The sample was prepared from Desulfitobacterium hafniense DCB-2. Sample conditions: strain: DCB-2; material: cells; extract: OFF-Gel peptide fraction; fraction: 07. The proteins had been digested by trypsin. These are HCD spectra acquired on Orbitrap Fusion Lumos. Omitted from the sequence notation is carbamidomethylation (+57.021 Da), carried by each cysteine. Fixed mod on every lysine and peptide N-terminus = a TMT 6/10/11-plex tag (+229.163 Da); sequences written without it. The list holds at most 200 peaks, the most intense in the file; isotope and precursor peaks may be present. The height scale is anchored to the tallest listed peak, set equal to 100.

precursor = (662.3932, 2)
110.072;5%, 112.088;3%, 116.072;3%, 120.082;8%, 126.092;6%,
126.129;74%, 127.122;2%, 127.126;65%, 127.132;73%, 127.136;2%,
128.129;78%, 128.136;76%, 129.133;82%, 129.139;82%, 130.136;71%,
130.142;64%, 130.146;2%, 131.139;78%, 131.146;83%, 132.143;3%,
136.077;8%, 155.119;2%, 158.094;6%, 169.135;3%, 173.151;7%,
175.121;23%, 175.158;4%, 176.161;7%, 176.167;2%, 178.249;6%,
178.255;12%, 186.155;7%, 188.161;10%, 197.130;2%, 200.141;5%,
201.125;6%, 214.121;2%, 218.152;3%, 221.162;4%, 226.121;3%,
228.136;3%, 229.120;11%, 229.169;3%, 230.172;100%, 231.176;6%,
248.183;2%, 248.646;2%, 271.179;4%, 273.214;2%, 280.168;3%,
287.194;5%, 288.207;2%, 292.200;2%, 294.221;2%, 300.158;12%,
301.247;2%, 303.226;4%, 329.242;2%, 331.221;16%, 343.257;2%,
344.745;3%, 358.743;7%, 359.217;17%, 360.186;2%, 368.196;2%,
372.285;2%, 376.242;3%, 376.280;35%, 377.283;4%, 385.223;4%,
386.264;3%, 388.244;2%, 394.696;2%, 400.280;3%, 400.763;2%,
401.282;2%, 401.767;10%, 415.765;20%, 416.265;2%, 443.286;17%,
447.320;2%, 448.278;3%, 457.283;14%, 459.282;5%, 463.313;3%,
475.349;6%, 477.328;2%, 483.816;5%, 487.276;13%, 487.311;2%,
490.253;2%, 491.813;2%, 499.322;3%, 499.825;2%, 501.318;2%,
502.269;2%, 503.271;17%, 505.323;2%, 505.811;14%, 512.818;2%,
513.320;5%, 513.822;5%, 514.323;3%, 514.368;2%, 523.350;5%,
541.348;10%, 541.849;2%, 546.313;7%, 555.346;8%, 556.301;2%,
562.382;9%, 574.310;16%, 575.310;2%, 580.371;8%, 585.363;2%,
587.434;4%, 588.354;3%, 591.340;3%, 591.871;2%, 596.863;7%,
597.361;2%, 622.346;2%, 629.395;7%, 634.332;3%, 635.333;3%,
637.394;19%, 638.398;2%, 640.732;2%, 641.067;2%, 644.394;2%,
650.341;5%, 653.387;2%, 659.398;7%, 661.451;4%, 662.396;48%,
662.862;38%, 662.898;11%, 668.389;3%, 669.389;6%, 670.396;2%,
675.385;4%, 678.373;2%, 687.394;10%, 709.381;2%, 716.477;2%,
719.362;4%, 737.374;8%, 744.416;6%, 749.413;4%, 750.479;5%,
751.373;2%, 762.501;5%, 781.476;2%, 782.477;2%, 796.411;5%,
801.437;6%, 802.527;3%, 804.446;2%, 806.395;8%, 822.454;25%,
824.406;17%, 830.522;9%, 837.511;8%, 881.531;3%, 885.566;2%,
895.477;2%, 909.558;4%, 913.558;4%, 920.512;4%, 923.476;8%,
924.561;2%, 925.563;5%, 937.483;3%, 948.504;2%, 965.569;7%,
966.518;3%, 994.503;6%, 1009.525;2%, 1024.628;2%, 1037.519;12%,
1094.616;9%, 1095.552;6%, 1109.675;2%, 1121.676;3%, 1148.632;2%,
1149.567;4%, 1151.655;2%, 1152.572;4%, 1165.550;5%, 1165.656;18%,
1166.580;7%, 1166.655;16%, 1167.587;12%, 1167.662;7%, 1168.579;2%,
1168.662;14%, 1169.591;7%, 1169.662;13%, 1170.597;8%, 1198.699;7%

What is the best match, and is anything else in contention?
EQSLGGFK
ID confidence: very high, 99%

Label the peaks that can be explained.
230.17 (whole tag), 131.15 (reporter ion), 129.14 (reporter ion), 129.13 (reporter ion), 131.14 (reporter ion), 128.13 (reporter ion), 128.14 (reporter ion), 126.13 (reporter ion), 127.13 (reporter ion), 130.14 (reporter ion), 127.13 (reporter ion), 130.14 (reporter ion), 662.40 (p^2), 376.28 (y1), 637.39 (y4), 359.22 (b1), 331.22 (a1), 574.31 (b3), 487.28 (b2), 662.90 (p^2 13C), 687.39 (b4), 120.08 (Imm-F), 580.37 (y3), 837.51 (y6), 965.57 (y7), 546.31 (a3), 659.40 (a4), 801.44 (b6), 231.18 (whole tag 13C), 669.39 (b4-18), 744.42 (b5), 523.35 (y2), 750.48 (y5), 459.28 (a2), 377.28 (y1 13C), 920.51 (a7), 132.14 (reporter ion 13C), 228.14 (int. LGG), 670.40 (b4-18 13C), 653.39 (p-18^2), 127.14 (reporter ion), 948.50 (b7), 638.40 (y4 13C), 556.30 (b3-18), 575.31 (b3 13C), 130.15 (reporter ion), 127.12 (reporter ion)

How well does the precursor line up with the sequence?
Against the calculated m/z of 662.3873, the error is +8.9 ppm.

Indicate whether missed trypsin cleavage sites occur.
Missed cleavages: none.